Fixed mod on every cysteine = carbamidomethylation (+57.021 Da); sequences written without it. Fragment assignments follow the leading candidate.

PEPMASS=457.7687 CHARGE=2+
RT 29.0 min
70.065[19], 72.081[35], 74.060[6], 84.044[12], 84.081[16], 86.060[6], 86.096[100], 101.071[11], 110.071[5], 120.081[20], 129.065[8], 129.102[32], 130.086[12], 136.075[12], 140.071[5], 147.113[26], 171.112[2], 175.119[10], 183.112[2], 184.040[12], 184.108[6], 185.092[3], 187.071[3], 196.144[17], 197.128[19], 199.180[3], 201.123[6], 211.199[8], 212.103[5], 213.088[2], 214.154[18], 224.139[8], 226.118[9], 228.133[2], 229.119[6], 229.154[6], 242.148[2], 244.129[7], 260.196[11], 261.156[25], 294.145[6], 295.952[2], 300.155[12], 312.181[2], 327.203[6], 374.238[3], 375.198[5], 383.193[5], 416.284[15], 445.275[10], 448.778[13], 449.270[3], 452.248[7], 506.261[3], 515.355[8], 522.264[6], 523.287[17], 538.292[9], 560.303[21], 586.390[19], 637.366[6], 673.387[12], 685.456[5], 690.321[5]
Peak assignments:
84.044 → imm(Q-NH3)
84.081 → imm(K-NH3)
86.096 → imm(L/I)
101.071 → a1+
129.102 → y1-H2O+
130.086 → y1-NH3+
147.113 → y1+
214.154 → a2+
224.139 → b2-H2O+
242.148 → b2+
244.129 → y2-NH3+
261.156 → y2+
300.155 → int. IDA
374.238 → y3+
445.275 → y4+
452.248 → b4-H2O+
523.287 → b5-H2O+
560.303 → y5+
673.387 → y6+
Ranked matches:
1) QIIDAINK	99%
Molecular formula: C40H71N11O13
Calculated monoisotopic mass: 913.5233 Da
Mass error: -0.5 ppm
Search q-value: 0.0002
From protein: Collagen alpha-3(VI) chain (COL6A3, P12111)
Protein positions: 1701-1708
Species: Homo sapiens
Residues the ladder does not order: Q1-I2

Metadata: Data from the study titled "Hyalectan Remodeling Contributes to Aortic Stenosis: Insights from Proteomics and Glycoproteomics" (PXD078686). The specimen is from Homo sapiens. Sample details: material: aortic valve leaflet; extract: 4 M guanidine hydrochloride extract (core matrisome), deglycosylated. Digested with trypsin. Mass spectrometer: Q Exactive HF. Fragmentation method: HCD.